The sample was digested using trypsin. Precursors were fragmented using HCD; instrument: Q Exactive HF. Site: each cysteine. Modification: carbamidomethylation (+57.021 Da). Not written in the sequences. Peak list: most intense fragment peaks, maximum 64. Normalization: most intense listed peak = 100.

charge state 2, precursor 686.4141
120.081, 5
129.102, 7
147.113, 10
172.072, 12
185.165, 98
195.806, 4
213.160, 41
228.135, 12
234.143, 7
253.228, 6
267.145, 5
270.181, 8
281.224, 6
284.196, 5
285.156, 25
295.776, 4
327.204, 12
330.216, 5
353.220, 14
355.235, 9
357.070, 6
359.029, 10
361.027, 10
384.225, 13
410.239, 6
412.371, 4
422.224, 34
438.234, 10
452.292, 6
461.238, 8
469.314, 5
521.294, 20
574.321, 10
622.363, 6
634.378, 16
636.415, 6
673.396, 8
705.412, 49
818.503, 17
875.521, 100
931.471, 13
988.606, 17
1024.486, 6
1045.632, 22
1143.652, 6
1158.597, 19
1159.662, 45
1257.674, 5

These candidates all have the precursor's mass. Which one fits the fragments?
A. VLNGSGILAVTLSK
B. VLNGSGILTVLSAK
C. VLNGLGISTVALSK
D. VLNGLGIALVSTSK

D = VLNGLGIALVSTSK. The b and y ions that match come to 8 for A, 7 for B, 11 for C and 14 for D.

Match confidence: 0.99
Labelled peaks: 129.102 [y1-H2O], 147.113 [y1], 172.072 [internal NG], 185.165 [a2], 213.160 [b2], 228.135 [internal LN], 234.143 [y2], 284.196 [internal LGI], 285.156 [internal LNG], 327.204 [b3], 355.235 [internal LGIA], 384.225 [b4], 422.224 [y4], 521.294 [y5], 634.378 [y6], 705.412 [y7], 818.503 [y8], 875.521 [y9], 988.606 [y10], 1045.632 [y11], 1159.662 [y12]